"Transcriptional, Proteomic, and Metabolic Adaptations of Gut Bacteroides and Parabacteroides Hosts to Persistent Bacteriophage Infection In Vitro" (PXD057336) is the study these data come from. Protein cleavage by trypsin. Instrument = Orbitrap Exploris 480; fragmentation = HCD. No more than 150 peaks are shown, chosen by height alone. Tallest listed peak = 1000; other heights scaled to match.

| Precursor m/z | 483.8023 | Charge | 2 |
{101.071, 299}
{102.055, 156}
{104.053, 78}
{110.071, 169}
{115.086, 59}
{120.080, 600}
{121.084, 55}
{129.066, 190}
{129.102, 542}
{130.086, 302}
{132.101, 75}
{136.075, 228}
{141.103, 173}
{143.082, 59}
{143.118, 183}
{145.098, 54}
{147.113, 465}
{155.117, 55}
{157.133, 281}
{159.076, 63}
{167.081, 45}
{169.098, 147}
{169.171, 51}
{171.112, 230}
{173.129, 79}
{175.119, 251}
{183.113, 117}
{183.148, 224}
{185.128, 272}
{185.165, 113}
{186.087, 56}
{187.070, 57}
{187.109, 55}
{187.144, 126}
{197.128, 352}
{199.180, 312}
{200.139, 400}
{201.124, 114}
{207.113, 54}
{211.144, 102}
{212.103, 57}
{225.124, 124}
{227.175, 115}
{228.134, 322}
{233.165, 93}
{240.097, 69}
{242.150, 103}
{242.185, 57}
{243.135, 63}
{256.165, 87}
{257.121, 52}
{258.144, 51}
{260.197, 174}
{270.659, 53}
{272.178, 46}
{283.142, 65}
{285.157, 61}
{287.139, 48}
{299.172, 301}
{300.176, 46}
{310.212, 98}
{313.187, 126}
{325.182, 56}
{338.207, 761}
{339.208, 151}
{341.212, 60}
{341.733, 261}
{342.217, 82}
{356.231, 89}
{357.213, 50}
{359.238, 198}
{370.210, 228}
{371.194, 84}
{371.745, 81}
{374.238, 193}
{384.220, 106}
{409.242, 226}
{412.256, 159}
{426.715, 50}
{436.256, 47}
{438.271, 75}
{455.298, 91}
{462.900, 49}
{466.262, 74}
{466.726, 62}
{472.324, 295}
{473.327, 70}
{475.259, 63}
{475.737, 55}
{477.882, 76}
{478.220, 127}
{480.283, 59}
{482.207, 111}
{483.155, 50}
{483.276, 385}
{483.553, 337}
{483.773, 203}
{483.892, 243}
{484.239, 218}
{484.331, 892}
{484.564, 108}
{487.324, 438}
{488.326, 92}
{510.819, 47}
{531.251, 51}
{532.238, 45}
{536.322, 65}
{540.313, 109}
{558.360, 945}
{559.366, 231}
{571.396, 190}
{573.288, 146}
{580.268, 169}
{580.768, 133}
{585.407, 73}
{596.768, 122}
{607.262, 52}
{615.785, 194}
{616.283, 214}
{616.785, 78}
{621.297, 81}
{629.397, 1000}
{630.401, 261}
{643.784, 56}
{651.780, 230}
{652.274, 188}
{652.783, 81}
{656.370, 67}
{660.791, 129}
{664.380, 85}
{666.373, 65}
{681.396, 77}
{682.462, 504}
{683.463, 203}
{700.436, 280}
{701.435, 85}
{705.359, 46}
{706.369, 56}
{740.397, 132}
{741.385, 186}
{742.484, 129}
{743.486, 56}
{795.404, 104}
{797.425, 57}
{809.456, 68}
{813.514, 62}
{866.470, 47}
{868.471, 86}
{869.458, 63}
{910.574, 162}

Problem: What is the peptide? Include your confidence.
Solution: (pyro)-QILAALNIK
ID confidence: confident

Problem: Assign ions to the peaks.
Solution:
629.397 y(6)
558.360 y(5)
338.207 b(3)
129.102 y(1)-H2O
147.113 y(1)
487.324 y(4)
197.128 a(2)
130.086 y(1)-NH3
101.071 immonium Q
630.401 y(6) M+1
559.366 y(5) M+1
370.210 internal AALN
409.242 b(4)
374.238 y(3)
260.197 y(2)
339.208 b(3) M+1
742.484 y(7)
225.124 b(2)
310.212 a(3)
488.326 y(4) M+1
356.231 y(3)-H2O
256.165 internal LAA
371.745 y(7)(2+)
480.283 b(5)
242.185 y(2)-H2O
743.486 y(7) M+1
207.113 b(2)-H2O
357.213 y(3)-NH3
Apparently also in the isolation window: NIALQPLEVIIAR/3 at m/z 483.96, with y(1) 175.119, b(2) 228.134, b(3) 299.172, y(3) 359.238, b(4) 412.256, y(4) 472.324, b(5) 540.313, y(5) 571.396, y(6) 700.436, y(7) 813.514, y(8) 910.574